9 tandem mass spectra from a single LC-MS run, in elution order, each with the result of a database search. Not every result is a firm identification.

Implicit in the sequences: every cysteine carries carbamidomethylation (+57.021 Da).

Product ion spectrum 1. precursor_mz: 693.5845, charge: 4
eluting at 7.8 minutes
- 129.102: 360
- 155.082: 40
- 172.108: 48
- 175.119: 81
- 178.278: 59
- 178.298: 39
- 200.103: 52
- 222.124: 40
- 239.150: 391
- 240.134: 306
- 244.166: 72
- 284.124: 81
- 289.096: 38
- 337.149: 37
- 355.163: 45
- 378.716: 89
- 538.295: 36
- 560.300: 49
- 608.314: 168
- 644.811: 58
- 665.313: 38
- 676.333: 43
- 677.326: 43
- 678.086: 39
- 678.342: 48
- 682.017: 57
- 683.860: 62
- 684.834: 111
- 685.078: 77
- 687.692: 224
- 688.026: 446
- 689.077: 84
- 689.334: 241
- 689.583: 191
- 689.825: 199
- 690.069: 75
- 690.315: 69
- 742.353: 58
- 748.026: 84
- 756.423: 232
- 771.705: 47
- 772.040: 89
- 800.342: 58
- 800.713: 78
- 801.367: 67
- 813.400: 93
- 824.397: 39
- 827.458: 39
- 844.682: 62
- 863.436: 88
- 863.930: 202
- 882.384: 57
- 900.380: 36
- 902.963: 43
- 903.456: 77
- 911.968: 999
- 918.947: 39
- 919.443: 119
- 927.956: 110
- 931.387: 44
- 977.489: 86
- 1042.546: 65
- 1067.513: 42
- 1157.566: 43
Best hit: QATASACQVQTGSDHKDTASHSSLKR
Confidence: 0.90
Other possibilities: none close
Fragment ions: 172.108: a2 | 175.119: y1 | 200.103: b2 | 284.124: b3-NH3 | 355.163: b4-NH3 | 683.860: y12²⁺ | 689.077: precursor-H2O⁴⁺ | 748.026: y20³⁺ | 771.705: y21³⁺ | 772.040: y21³⁺ M+1 | 800.342: b8-H2O | 800.713: y22³⁺ | 813.400: y15²⁺ | 824.397: y23³⁺ | 863.930: y16²⁺ | 900.380: b9-NH3 | 918.947: y17-H2O²⁺ | 919.443: y17-NH3²⁺ | 927.956: y17²⁺ | 977.489: y18²⁺
Apparently also in the isolation window: QKPPSQKQDGGTAPVAASSPK (3+), giving 244.166: y2 | 538.295: b5 | 560.300: y6 | 756.423: y8 | 827.458: y9 | 1042.546: y12

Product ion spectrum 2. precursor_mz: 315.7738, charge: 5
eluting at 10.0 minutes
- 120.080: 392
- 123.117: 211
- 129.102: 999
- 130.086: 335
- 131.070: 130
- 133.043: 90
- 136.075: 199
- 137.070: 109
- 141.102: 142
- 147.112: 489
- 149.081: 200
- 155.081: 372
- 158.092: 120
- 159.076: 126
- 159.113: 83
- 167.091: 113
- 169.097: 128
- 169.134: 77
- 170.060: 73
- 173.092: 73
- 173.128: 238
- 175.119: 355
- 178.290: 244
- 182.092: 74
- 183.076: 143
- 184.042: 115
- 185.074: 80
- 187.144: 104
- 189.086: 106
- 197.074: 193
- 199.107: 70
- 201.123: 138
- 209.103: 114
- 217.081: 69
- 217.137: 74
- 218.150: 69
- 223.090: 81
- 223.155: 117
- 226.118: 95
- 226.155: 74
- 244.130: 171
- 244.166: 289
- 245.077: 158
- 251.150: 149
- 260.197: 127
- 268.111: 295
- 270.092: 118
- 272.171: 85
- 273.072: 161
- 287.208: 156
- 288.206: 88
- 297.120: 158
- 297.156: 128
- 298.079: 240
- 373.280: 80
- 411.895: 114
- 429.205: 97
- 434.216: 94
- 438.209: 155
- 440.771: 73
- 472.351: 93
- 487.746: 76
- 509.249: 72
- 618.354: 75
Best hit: not identified

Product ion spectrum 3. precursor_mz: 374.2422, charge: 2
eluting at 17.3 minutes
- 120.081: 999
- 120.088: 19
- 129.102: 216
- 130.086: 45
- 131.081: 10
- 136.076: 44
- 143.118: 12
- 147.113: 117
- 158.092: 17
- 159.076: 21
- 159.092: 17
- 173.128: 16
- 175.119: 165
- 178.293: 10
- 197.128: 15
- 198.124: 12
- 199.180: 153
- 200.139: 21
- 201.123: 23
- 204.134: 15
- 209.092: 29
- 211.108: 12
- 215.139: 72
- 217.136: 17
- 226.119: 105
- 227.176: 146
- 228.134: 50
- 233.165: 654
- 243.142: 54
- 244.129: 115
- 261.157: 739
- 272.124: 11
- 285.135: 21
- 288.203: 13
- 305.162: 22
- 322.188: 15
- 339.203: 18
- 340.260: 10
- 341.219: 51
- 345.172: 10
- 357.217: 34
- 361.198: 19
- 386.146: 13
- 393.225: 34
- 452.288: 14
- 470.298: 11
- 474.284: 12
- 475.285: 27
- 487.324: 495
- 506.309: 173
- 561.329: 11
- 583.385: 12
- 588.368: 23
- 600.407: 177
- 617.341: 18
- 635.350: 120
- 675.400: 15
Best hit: FLLGLGK
Confidence: 0.25
Other possibilities: none close
Fragment ions: 120.081: imm F | 129.102: y1-H2O | 130.086: y1-NH3 | 147.113: y1 | 199.180: LL-CO internal | 204.134: y2 | 227.176: LL internal | 228.134: GLG internal | 233.165: a2 | 261.157: b2 | 341.219: LGLG internal | 357.217: y4-NH3 | 470.298: y5-NH3 | 487.324: y5 | 583.385: y6-NH3 | 600.407: y6

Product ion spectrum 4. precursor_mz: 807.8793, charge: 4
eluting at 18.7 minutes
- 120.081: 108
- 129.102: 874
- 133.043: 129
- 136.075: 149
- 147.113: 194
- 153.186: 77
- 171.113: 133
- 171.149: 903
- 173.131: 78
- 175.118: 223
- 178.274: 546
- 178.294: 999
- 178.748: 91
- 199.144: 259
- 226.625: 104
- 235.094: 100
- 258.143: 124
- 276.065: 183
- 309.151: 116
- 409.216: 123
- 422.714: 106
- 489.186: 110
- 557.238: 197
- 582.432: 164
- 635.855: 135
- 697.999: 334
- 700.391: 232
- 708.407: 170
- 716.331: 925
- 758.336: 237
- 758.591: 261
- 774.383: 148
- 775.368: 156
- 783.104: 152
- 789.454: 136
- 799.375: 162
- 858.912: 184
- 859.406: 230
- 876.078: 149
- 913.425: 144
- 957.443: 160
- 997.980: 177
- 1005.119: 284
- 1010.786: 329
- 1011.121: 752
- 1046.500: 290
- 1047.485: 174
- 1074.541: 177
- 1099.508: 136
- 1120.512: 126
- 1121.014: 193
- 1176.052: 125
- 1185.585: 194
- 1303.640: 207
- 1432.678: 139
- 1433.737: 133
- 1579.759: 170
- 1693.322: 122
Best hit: VVCDENGSKGYGFVHFETQEEAERAIEK
Confidence: 0.90
Other possibilities: none close
Fragment ions: 120.081: imm F | 129.102: y1-H2O | 133.043: imm C(cam) | 136.075: imm Y | 147.113: y1 | 171.149: a2 | 199.144: b2 | 258.143: y2-H2O | 783.104: y27⁴⁺ | 858.912: y14²⁺ | 859.406: y14²⁺ M+1 | 876.078: y23³⁺ | 957.443: y25³⁺ | 1010.786: y26³⁺ | 1011.121: y26³⁺ M+1 | 1074.541: y9 | 1176.052: y20-NH3²⁺ | 1185.585: y10-NH3 | 1303.640: y11 | 1432.678: y12 | 1579.759: y13

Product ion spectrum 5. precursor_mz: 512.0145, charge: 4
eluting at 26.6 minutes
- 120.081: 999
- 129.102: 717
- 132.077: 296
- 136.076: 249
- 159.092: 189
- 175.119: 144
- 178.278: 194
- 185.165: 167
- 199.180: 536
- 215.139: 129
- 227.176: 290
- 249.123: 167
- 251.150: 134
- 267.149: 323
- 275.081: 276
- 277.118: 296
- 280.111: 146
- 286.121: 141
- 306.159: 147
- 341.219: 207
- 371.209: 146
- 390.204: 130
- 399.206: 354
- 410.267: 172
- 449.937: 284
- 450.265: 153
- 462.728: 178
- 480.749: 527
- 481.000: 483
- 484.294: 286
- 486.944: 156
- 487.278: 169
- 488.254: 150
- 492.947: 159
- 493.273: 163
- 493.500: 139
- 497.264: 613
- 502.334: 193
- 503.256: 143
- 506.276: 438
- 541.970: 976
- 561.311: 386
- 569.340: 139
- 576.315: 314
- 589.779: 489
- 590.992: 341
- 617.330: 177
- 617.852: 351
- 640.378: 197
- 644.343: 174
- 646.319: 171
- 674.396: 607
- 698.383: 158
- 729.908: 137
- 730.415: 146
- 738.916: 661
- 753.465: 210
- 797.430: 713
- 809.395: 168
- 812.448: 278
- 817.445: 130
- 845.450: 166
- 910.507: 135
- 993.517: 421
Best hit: NCFFEIIKPFDKSIMR
Confidence: 0.99
Other possibilities: none close
Fragment ions: 120.081: imm F | 175.119: y1 | 199.180: II-CO internal | 227.176: II internal | 249.123: FE-CO internal | 275.081: b2 | 277.118: FE internal | 306.159: y2 | 390.204: FEI internal | 449.937: y11³⁺ | 488.254: y8-H2O²⁺ | 492.947: y12³⁺ | 497.264: y8²⁺ | 506.276: y4 | 541.970: y13³⁺ | 561.311: y9²⁺ | 590.992: y14³⁺ | 617.852: y10²⁺ | 674.396: y11²⁺ | 729.908: y12-H2O²⁺ | 730.415: y12-H2O²⁺ M+1 | 738.916: y12²⁺ | 812.448: y13²⁺ | 993.517: y8

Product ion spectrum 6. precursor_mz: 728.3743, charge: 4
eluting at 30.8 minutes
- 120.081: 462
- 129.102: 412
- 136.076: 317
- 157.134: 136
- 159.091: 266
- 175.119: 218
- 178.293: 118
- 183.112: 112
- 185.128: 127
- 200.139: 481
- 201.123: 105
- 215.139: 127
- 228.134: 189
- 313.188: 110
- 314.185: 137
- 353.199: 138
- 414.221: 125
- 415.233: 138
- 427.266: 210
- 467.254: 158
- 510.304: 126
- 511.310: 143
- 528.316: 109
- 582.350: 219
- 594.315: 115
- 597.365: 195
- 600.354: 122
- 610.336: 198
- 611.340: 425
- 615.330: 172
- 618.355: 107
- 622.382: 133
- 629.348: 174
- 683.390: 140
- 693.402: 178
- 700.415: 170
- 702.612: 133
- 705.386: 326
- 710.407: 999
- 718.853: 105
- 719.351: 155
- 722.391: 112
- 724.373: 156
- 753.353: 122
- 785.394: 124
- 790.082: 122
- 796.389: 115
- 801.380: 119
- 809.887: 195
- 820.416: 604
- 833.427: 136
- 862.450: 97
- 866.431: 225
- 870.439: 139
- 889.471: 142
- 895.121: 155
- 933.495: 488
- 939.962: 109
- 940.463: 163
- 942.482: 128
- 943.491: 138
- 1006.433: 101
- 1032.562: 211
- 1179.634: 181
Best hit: NLWEHYYKDGQAIIFVIDSSDKLR
Confidence: 0.99
Other possibilities: none close
Fragment ions: 120.081: imm F | 136.076: imm Y | 157.134: AI-CO internal | 159.091: imm W | 175.119: y1 | 185.128: AI internal | 200.139: a2 | 228.134: b2 | 313.188: QAI internal | 353.199: y6²⁺ | 414.221: b3 | 467.254: y8²⁺ | 600.354: y5-H2O | 618.355: y5 | 705.386: y6 | 753.353: b12²⁺ | 790.082: y20³⁺ | 801.380: b13-NH3²⁺ | 809.887: b13²⁺ | 820.416: y7 | 866.431: b14²⁺ | 895.121: y22³⁺ | 933.495: y8 | 939.962: b15²⁺ | 940.463: b15²⁺ M+1 | 1006.433: b7 | 1032.562: y9 | 1179.634: y10

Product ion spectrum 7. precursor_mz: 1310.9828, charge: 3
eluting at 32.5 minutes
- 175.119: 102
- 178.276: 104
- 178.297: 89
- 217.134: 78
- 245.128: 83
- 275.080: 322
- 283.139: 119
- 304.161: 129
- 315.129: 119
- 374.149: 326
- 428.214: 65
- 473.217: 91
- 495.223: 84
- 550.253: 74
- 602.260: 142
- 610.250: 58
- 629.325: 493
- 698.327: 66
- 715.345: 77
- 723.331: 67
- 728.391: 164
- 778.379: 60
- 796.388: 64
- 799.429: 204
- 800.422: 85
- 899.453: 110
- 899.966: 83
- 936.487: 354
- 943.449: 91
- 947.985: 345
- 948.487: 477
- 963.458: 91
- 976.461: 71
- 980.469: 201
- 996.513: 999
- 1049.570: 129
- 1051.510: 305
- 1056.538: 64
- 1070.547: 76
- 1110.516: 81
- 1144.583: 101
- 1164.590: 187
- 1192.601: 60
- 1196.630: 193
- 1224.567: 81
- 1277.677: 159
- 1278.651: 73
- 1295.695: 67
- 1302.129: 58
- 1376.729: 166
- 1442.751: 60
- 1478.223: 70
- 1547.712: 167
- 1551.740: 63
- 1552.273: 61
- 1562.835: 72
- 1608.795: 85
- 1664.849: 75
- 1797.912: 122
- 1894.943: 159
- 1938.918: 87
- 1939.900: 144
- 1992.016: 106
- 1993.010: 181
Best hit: no confident match

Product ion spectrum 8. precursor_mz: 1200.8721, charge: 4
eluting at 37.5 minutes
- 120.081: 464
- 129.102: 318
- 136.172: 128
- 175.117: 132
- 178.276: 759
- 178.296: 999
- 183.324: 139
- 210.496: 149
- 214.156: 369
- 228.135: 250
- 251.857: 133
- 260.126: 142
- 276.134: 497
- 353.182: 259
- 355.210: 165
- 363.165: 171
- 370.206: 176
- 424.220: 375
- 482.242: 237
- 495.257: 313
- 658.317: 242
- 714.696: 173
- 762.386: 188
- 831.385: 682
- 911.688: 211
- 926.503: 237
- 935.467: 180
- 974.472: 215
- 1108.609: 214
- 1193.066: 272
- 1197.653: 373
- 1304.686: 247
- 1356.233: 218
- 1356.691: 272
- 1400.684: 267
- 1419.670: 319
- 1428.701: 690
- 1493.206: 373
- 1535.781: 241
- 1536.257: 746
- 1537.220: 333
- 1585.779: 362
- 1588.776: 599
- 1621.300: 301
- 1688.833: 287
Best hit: no confident match

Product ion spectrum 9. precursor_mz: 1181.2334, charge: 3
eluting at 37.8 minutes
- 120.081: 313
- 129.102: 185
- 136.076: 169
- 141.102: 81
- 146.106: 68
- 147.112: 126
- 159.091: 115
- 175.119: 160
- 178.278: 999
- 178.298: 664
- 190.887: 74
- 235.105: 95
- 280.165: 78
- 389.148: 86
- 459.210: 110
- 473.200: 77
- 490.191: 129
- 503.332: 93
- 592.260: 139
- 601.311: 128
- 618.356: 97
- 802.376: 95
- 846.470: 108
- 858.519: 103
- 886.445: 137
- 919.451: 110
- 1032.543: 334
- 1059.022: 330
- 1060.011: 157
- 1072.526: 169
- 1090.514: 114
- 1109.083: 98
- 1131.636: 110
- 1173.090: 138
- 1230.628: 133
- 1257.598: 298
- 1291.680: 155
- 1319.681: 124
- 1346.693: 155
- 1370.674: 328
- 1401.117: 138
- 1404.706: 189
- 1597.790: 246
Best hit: FSGTNVETDFVEVPSQMLENWVWDIDSLRK
Confidence: 0.90
Other possibilities: none close
Fragment ions: 120.081: imm F | 129.102: y1-H2O | 147.112: y1 | 159.091: imm W | 235.105: b2 | 490.191: b5-NH3 | 503.332: y4 | 618.356: y5 | 846.470: y7 | 1032.543: y8 | 1059.022: y17²⁺ | 1131.636: y9 | 1173.090: y19²⁺

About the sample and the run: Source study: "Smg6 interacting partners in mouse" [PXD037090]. The sample was prepared from Mus musculus. Recorded for this sample: material: chromatoid body from testis; genotype: Smg6 germ-cell conditional knockout (Ngn3-Cre); extract: DDX4 immunoprecipitation (chromatoid body isolation). The digestion used trypsin. Mass spectrometer LTQ Orbitrap Elite, fragmentation HCD.